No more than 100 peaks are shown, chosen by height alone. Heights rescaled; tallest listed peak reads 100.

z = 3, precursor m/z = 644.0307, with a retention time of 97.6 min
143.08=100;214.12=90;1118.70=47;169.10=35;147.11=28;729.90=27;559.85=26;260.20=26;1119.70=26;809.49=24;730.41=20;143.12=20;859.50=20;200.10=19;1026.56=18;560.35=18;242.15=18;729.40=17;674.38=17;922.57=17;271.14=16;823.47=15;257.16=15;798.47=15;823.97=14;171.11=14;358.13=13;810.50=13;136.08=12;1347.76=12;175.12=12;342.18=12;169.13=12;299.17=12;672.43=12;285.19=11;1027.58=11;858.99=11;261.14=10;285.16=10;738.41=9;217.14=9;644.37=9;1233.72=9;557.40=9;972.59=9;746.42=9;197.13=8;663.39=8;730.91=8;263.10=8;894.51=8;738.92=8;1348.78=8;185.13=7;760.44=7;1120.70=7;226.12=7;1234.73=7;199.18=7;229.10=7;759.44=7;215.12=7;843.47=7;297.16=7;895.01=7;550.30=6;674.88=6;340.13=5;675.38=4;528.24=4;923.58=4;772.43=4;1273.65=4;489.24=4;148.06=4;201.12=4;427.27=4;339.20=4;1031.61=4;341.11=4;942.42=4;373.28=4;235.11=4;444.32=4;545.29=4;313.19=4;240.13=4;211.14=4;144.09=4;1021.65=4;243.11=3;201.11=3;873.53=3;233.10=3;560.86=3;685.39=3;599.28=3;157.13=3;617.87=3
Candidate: AAAAGLQNDPVLHDLALLK (secure)
Modified residues: none | Precursor error: +1.0 ppm | Intensity explained: 73% | Cleavages seen: 17 of 18 | Protein: Ancillary SecYEG translocon subunit/Cell division coordinator CpoB TPR domain-containing protein (Pden_2425, A1B4R8) | Measured neutral mass: 1929.070 Da | Residues the ladder does not order: none
Ions assigned:
m/z 143.08: b2
m/z 143.12: int GL-CO
m/z 144.09: b2 M+1
m/z 147.11: y1
m/z 157.13: int LA-CO
m/z 169.13: int PV-CO
m/z 171.11: int GL
m/z 185.13: int LA
m/z 197.13: int PV
m/z 200.10: int AAG
m/z 201.11: int AAG M+1
m/z 214.12: b3
m/z 215.12: b3 M+1
m/z 242.15: int LQ
m/z 243.11: int QN
m/z 257.16: a4
m/z 260.20: y2
m/z 271.14: int AAAG
m/z 285.16: b4
m/z 299.17: int GLQ
m/z 313.19: int AAGL
m/z 342.18: b5
m/z 358.13: int QND
m/z 373.28: y3
m/z 444.32: y4
m/z 557.40: y5
m/z 559.85: y10^2+
m/z 560.35: y10^2+ M+1
m/z 560.86: y10^2+ M+2
m/z 672.43: y6
m/z 674.38: y12^2+
m/z 674.88: y12^2+ M+1
m/z 675.38: int PVLHDL
m/z 729.40: y13-H2O^2+
m/z 729.90: y13-NH3^2+
m/z 730.41: y13-NH3^2+ M+1
m/z 730.91: y13-NH3^2+ M+2
m/z 738.41: y13^2+
m/z 738.92: y13^2+ M+1
m/z 809.49: y7
m/z 810.50: y7 M+1
m/z 823.47: y15^2+
m/z 823.97: y15^2+ M+1
m/z 858.99: y16^2+
m/z 859.50: y16^2+ M+1
m/z 894.51: y17^2+
m/z 895.01: y17^2+ M+1
m/z 922.57: y8
m/z 923.58: y8 M+1
m/z 1021.65: y9
m/z 1118.70: y10
m/z 1119.70: y10 M+1
m/z 1120.70: y10 M+2
m/z 1233.72: y11
m/z 1234.73: y11 M+1
m/z 1347.76: y12

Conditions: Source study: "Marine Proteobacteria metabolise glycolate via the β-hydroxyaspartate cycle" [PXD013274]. The sample was taken from Paracoccus denitrificans PD1222. Experimental condition: strain: PD1222; material: cells; time: mid-exponential phase; extract: SDS lysate, tryptic peptides (SP3). The enzyme used for digestion was trypsin. Instrument = Q Exactive.